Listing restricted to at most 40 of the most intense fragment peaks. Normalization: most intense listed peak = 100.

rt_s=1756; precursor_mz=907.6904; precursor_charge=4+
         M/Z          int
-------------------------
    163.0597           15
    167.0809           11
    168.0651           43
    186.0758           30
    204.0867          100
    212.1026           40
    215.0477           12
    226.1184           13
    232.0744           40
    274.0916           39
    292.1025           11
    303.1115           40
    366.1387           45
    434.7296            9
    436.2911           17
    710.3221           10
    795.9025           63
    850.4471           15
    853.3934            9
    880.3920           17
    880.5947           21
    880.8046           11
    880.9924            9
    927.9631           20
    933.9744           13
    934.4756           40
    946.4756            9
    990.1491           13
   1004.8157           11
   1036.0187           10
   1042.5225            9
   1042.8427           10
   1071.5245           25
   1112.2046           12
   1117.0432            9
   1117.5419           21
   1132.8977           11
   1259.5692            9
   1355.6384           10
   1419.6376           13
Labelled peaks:
ion	m/z
b2	232.0744
b3	303.1115
int. PPIK	436.2911
y13++	710.3221
y17++	927.9631
y27+++	1004.8157
y29+++	1071.5245
y31+++	1132.8977
y13-CH4SO	1355.6384
y13	1419.6376
ID: AC[Carbamidomethyl]ALSIEESC[Carbamidomethyl]RPGDKVPPIKPNAGEESVM[Oxidation]NLDK
Confidence: 0.60
Close rivals: another sequence or form, 0.40

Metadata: For digestion, trypsin was used. Precursors were fragmented using HCD.